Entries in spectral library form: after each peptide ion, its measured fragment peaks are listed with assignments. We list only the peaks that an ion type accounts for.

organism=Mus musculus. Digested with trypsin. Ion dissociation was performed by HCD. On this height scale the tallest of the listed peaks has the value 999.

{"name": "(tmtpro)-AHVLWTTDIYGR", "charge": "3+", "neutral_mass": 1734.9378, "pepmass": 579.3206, "masses": [136.076,159.092,175.119,232.140,257.159,272.175,300.171,306.693,318.130,363.235,376.251,378.177,395.204,456.275,485.316,497.793,506.799,508.288,513.310,584.384,612.379,614.835,623.314,724.362,725.462,807.398,825.409,993.477,1011.488,1106.562,1124.573,1223.642], "heights": [38,317,62,48,917,39,42,725,35,261,327,45,86,60,101,47,62,295,981,77,272,48,181,409,260,34,814,62,999,33,426,41], "ann": ["imm Y","imm W","y1","y2","b2^2","internal LW-CO","internal LW","b3^2","internal TTD","b4^2","b1","y3-NH3","y3","b5^2","a2","b6-H2O^2","b6^2","y4","b2","a3","b3","b8^2","y5","y6","b4","y7-H2O","y7","y8-H2O","y8","y9-H2O","y9","y10"]}
Assignment confidence: 99%

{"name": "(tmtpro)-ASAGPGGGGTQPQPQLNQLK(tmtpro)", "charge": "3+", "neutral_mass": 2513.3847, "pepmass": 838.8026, "masses": [198.124,212.103,226.119,230.114,269.125,326.146,339.203,356.193,376.252,451.231,451.321,453.246,463.284,506.326,516.310,534.321,564.343,564.405,572.855,581.304,591.343,675.436,676.896,685.410,692.463,694.388,745.417,789.480,802.438,806.506,859.460,916.482,919.590,989.529,999.519,1017.529,1047.649,1117.592,1127.575,1127.677,1144.701,1145.586,1342.709,1369.815,1370.698], "heights": [184,54,954,53,66,86,159,43,170,72,650,99,150,48,65,296,95,424,744,101,593,82,60,212,228,58,221,64,238,553,200,202,338,60,97,313,63,162,202,122,998,999,52,360,316], "ann": ["internal QP-CO","internal GPG","internal QP","internal TQ","internal GPGG","internal PGGGG","internal PQL","internal QLN","b1","internal QPQP","y1","internal PQLN","b2","a3","b3-H2O","b3","y7-NH3^2","y2","y7^2","internal PQLNQ","b4","y3-NH3","y9-NH3^2","y9^2","y3","internal PQLNQL","b6","y4-NH3","b7","y4","b8","b9","y5","a10","b10-H2O","b10","y6","a11","b11-H2O","y7-NH3","y7","b11","a13","y9","b13"]}
Assignment confidence: 99%

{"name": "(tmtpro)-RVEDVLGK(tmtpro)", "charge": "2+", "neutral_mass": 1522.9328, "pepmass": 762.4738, "masses": [305.214,451.320,461.316,508.342,621.424,689.426,720.494,753.468,753.960,787.427,804.454,835.522,903.517,1016.607,1063.629,1073.622], "heights": [188,342,142,130,87,136,536,62,509,79,999,107,70,78,87,91], "ann": ["whole tag","y1","b1","y2","y3","b3","y4","p-H2O^2","p-NH3^2","b4-NH3","b4","y5","b5","b6","y7","b7"]}
Assignment confidence: 99%